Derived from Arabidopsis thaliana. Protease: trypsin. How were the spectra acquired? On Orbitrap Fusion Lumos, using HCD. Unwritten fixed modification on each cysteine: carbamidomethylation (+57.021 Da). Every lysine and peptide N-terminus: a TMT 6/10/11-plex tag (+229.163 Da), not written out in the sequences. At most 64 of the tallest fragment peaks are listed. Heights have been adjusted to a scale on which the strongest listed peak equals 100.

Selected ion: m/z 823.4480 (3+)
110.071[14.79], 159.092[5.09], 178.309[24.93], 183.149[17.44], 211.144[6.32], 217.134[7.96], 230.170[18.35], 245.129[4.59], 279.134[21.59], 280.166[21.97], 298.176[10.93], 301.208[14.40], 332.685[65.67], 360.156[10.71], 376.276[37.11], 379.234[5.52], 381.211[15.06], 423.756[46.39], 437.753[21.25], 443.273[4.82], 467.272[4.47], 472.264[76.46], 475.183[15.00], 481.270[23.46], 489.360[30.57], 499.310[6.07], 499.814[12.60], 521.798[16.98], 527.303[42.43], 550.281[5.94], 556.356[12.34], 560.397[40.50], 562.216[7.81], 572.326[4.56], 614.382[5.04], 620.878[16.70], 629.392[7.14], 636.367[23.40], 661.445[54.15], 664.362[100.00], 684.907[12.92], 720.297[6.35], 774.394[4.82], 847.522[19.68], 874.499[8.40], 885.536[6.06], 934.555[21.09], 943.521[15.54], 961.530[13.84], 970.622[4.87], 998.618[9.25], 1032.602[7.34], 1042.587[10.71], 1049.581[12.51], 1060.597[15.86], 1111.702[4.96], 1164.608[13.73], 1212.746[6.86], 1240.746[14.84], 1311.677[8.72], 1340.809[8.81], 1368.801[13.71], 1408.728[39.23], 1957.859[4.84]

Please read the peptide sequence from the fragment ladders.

For the precursor at m/z 823.4480 in charge state 3+, the neutral mass is 2467.322 Da.

y ladder (C-terminus first), start = water + proton (19.018):
y1 376.276: +357.258 = K(+229.16)
y2 489.360: +113.084 = L/I
y3 560.397: +71.037 = A
y4 661.445: +101.048 = T
y5 847.522: +186.077 = W
y6 934.555: +87.033 = S
y7 1049.581: +115.026 = D
y8 1164.608: +115.027 = D
y9 1311.677: +147.069 = F
y10 1408.728: +97.051 = P
Interval from the last y ion to the full peptide (MH+): 1059.60 = a gap (residues unknown)

b ladder as read from the N-terminus, with a proton (1.007) as the base:
b1 301.208: +300.201 = A with the terminal +229.16
b3 527.303: +226.095 = perhaps E + P (order unknown)
b4 664.362: +137.059 = H
b6 874.499: +210.137 = perhaps L/I + P (order unknown)
b7 961.530: +87.031 = S
b8 1060.597: +99.067 = V

Together the steps give A[gap 226.095]H[gap 210.137]SVPFDDSWTALK, with each open stretch written as its mass. L stands for leucine or isoleucine, which have the same mass.

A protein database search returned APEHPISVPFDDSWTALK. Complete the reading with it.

226.095 = PE (calculated 226.095)
210.137 = PI (calculated 210.137)
Its calculated mass is 2467.315 Da, and the precursor gives 2467.322.

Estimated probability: 0.99
Peak identities: 110.07 H immonium; 159.09 W immonium; 183.15 PI-28 internal; 211.14 PI internal; 217.13 PF-28 internal; 230.17 tag ion; 245.13 PF internal; 280.17 PIS-18 internal; 298.18 PIS internal; 301.21 b1; 332.69 b4(2+); 360.16 PFD internal; 376.28 y1; 381.21 b5(2+); 437.75 b6(2+); 472.26 b7-18(2+); 475.18 PFDD internal; 481.27 b7(2+); 489.36 y2; 499.31 a3; 521.80 b8-18(2+); 527.30 b3; 560.40 y3; 562.22 PFDDS internal; 636.37 a4; 661.45 y4; 664.36 b4; 847.52 y5; 874.50 b6; 934.56 y6; 943.52 b7-18; 961.53 b7; 1032.60 a8; 1042.59 b8-18; 1049.58 y7; 1060.60 b8; 1164.61 y8; 1311.68 y9; 1408.73 y10